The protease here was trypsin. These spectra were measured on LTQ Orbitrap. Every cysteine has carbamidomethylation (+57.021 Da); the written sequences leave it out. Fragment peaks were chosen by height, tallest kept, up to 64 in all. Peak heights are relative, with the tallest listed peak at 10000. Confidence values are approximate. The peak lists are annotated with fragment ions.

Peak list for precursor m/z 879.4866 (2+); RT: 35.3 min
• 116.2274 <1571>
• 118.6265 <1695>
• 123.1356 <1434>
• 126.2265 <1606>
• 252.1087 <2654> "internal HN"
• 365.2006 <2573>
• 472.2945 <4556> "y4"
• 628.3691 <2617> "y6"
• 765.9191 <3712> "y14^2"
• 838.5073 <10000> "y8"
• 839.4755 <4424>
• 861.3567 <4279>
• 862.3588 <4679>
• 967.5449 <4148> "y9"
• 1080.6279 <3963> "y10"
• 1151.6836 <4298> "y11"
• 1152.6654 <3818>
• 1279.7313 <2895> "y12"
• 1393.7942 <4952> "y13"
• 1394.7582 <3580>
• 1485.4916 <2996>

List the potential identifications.
VQHNQALEPIGVPVTR
How sure: high, 99%
Other candidates: n/a